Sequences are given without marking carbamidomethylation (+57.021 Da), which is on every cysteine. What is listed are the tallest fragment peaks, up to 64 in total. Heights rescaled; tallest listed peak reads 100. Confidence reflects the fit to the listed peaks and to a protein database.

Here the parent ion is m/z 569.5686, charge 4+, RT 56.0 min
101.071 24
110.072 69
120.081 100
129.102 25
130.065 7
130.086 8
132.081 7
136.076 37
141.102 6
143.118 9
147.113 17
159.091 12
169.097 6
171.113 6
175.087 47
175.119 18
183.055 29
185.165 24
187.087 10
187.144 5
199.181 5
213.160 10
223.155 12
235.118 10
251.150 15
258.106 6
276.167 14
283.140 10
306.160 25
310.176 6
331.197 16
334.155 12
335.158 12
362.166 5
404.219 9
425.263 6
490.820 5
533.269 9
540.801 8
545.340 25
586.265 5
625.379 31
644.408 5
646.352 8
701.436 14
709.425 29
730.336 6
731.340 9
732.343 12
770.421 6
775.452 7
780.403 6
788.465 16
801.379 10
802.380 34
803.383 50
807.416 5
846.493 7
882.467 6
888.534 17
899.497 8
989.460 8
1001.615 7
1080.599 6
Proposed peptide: VLQPANLGSTLTPHHPPALPSK (prob. 90%)
Matched intensity: 26%
Bond coverage: 6 of 21
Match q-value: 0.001
Protein's organism: Homo sapiens
Measured neutral mass: 2274.245 Da
Fragment assignments: y1 = 147.113, y3 = 331.197, y7 = 709.425, y10 = 1080.599, y10^2+ = 540.801, y15^2+ = 770.421, b2 = 213.160, y1-H2O = 129.102, y1-NH3 = 130.086, b8-H2O = 775.452, a2 = 185.165, internal PAN = 283.140, immonium Q = 101.071, immonium H = 110.072

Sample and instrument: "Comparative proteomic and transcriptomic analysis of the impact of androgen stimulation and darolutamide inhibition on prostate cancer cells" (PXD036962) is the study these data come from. The sample was sourced from Homo sapiens. Experimental condition: strain: VCaP; material: prostate cancer cell line. For digestion, trypsin was used. Mass spectrometer: Q Exactive Plus. Fragmentation method: HCD.